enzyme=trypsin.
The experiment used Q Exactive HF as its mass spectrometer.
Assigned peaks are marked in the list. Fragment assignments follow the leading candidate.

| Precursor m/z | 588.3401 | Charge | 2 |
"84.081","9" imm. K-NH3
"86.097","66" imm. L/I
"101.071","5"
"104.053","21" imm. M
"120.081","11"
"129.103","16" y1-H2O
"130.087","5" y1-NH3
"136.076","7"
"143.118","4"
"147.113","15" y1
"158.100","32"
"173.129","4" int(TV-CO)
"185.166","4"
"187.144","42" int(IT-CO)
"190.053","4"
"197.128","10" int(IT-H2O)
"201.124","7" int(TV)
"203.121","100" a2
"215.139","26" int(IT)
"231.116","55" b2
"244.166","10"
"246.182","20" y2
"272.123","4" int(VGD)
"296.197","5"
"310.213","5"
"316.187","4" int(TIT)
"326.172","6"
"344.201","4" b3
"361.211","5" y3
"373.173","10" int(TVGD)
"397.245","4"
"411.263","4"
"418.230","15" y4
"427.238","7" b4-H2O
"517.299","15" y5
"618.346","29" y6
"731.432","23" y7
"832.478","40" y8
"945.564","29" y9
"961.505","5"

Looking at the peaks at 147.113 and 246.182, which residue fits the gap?
The spacing comes out at 99.069. That corresponds to valine (V), residue mass 99.068.

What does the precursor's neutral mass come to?
1174.666 Da, found by subtracting 1.00728 from the m/z and multiplying the difference by 2.

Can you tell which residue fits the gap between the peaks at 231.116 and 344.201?
Delta = 113.085; match: leucine or isoleucine (L/I) (residue mass 113.084).

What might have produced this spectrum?
MVITITVGDVK 99%

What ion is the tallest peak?
The ion a2 gives the peak at m/z 203.121; it corresponds to the first 2 residues (MV), charge 1+, minus CO.

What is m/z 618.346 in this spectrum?
The m/z 618.346 peak is y6, meaning the last 6 residues (TVGDVK), charge 1+.